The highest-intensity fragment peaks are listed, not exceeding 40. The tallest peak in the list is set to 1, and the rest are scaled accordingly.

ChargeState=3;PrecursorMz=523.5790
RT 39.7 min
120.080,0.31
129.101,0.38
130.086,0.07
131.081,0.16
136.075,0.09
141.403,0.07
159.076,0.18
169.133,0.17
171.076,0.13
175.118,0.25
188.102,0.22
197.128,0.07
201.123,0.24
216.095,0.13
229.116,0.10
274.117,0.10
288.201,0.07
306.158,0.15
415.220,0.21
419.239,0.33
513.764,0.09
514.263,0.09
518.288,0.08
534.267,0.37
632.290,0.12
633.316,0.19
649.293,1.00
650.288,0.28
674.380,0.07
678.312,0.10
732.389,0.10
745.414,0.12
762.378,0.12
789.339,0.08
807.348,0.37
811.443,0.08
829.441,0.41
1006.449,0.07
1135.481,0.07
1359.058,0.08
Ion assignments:
- y1, 175.12
- y2, 306.16
- y3, 419.24
- y4, 534.27
- y5, 649.29
- y6, 762.38
- y8, 1006.45
- y9, 1135.48
- b2, 159.08
- b6, 678.31
- b7, 807.35
- b11 2+, 632.29
- b7-H2O, 789.34
- a2, 131.08
- int. ID-CO, 201.12
- int. ID, 229.12
- imm(F), 120.08
Sequences that fit:
  ASFKEDEIDDLMR, very strong, 99%
Precursor error: -2.3 ppm | Matched intensity: 55% | Bond coverage: 10 of 12 | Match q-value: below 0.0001 | Source protein: RNA-directed RNA polymerase (ego-1, G5EBQ3) | Observed mass: 1567.715 Da | Order not shown by the fragments: A1-S2, F3-K4

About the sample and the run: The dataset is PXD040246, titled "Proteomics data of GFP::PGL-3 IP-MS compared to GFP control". Organism: Caenorhabditis elegans. The sample: material: embryos; treatment: heat stress (26 °C); extract: GFP-Trap immunoprecipitation. The proteins were cleaved with trypsin. The mass spectrometer used was Orbitrap Exploris 480, with HCD as the fragmentation method.